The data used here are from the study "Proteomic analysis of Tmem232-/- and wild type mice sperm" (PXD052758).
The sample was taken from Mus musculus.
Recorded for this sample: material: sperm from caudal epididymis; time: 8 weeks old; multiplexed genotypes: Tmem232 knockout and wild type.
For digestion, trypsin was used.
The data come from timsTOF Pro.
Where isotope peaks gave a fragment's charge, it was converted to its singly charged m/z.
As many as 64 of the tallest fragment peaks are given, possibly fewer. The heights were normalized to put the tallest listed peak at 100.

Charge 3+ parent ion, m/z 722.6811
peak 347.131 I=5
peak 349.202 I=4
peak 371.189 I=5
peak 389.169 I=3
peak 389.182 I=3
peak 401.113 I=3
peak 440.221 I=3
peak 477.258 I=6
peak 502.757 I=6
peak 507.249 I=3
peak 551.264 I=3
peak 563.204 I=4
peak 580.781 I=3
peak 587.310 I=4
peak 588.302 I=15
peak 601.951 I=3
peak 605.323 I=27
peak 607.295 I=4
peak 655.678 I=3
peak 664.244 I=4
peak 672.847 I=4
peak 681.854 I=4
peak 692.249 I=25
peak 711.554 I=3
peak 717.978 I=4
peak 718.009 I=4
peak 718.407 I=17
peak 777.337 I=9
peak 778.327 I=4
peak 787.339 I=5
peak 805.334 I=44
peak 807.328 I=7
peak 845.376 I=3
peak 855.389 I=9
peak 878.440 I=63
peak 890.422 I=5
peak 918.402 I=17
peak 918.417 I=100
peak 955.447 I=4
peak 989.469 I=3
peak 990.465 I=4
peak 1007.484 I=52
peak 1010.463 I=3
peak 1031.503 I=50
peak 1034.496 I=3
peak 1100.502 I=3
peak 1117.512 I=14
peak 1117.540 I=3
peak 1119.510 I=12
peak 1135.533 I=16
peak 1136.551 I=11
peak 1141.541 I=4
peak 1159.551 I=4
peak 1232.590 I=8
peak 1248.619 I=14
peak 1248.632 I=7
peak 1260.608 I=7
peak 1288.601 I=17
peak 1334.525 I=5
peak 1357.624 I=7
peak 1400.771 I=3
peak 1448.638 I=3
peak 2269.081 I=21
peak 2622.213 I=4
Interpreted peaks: 349.202 y3, 371.189 internal LQE, 477.258 y4, 507.249 b8-H2O^2, 563.204 b4, 587.310 y5-H2O, 588.302 y5-NH3, 605.323 y5, 672.847 y11-NH3^2, 692.249 b5, 718.407 y6, 777.337 a6, 805.334 b6, 845.376 b13^2, 878.440 y7, 890.422 a7, 918.417 b7, 989.469 y8-H2O, 990.465 y8-NH3, 1007.484 y8, 1010.463 b16^2, 1031.503 b8, 1117.540 y9-H2O, 1135.533 y9, 1141.541 b9-H2O, 1159.551 b9, 1248.619 y10, 1260.608 a10, 1288.601 b10, 1448.638 b11
Best hit: MRDC[Carbamidomethyl]ELLLQEC[Carbamidomethyl]IQQTTK (prob. 0.99)
Chemical formula: C88H152N26O31S3
Cleavages seen: 12 of 16
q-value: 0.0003
Protein: SEC14-like protein 2 (Sec14l2, Q99J08)
Protein positions: 125-141
Taxon: Mus musculus
Precursor neutral mass: 2165.021 Da